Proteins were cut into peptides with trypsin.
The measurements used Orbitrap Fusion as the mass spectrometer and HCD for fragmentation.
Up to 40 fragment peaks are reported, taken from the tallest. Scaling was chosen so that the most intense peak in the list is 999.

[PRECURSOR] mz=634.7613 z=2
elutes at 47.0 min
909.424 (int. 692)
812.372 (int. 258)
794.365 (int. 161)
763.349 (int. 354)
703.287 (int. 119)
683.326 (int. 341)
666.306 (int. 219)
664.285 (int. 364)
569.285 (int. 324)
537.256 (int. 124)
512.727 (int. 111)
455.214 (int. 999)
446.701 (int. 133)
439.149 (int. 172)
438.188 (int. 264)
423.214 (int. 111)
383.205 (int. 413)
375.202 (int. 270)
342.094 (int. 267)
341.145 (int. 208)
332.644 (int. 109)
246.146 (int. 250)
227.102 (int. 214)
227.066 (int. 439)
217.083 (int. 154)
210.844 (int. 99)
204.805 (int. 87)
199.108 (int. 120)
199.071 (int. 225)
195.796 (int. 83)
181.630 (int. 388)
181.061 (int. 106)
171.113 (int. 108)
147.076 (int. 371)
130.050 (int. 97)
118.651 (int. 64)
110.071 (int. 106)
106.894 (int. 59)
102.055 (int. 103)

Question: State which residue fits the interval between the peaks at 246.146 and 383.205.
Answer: The spacing of 137.059 matches histidine (H), whose residue mass is 137.059.

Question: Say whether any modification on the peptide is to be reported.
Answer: Nope.

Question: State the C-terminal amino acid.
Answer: Q = glutamine.

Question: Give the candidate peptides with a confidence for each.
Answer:
1. EDDPENWHVQ [0.99]

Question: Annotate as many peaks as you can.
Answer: y7 2+ = 455.214; y7 = 909.424; b2-H2O = 227.066; y3 = 383.205; y1 = 147.076; PENWH internal = 664.285; y5 = 683.326; y4 = 569.285; b3-H2O = 342.094; NWH internal = 438.188; y6 = 812.372; y2 = 246.146; y5-NH3 = 666.306; PE internal = 227.102; PEN internal = 341.145; b4-H2O = 439.149; y6-H2O = 794.365; a2 = 217.083; y7-NH3 2+ = 446.701; NWHV internal = 537.256; PE-CO internal = 199.108; y8 2+ = 512.727; WHV internal = 423.214; immonium H = 110.071; a1 = 102.055; y1-NH3 = 130.050